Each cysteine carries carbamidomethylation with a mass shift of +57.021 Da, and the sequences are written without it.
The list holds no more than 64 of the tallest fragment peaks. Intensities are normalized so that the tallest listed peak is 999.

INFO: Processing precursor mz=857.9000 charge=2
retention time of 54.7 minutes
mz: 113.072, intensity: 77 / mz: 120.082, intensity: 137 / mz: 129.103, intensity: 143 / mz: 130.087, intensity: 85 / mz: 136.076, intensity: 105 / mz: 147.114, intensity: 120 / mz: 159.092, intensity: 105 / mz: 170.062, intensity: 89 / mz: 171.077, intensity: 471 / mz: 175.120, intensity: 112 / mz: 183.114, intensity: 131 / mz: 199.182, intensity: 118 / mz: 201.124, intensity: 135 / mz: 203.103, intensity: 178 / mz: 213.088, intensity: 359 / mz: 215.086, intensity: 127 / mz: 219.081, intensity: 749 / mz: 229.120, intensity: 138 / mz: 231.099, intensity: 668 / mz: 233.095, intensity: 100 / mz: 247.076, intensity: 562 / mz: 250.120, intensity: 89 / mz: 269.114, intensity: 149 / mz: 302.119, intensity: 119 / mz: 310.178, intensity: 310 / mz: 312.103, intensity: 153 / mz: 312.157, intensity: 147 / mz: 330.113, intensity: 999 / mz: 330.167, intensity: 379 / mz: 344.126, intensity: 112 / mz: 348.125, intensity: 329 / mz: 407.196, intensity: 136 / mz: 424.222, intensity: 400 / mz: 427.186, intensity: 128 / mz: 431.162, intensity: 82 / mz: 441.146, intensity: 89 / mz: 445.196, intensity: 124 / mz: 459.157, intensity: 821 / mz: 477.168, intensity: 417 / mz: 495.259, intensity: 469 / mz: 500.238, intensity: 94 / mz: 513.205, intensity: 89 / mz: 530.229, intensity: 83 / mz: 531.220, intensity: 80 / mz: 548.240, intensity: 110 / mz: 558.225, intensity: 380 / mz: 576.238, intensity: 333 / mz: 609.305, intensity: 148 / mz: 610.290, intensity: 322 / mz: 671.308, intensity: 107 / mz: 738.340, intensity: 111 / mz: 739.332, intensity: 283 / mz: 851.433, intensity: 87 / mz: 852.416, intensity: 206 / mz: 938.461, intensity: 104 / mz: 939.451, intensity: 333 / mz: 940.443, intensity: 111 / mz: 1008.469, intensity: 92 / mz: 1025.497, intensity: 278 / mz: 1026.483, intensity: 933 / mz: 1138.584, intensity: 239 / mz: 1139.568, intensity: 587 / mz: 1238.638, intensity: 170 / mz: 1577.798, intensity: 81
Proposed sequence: DMTEVISSLEN(deam)ANYK
ID confidence: 0.99
Mods: deamidation on N11 | Calculated mass: 1713.7767 Da | Precursor error: +5.1 ppm | Explained intensity: 77% | Cleavages seen: 13 of 14 | From protein: Complement C2 (C2, P06681) | Location: 315-329 | Neutral mass: 1713.785 Da | Order taken from the database: D1-M2
Matched peaks: y1-H2O (129.103), y1-NH3 (130.087), immonium Y (136.076), y1 (147.114), IS-H2O internal (183.114), IS internal (201.124), TE-CO internal (203.103), TE-H2O internal (213.088), MT-H2O internal (215.086), a2 (219.081), EV internal (229.120), TE internal (231.099), MT internal (233.095), b2 (247.076), y2 (310.178), TEV-H2O internal (312.157), b3-H2O (330.113), TEV internal (330.167), b3 (348.125), y3-NH3 (407.196), y3 (424.222), SLEN(deam) internal (445.196), b4-H2O (459.157), b4 (477.168), y4 (495.259), a5 (548.240), b5-H2O (558.225), b5 (576.238), y5 (610.290), b6-H2O (671.308), y6 (739.332), y7 (852.416), y8 (939.451), y9-H2O (1008.469), y9 (1026.483), y10 (1139.568), y11 (1238.638)

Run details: The sample material stems from Homo sapiens. The sample was digested using trypsin. Acquired with HCD fragmentation.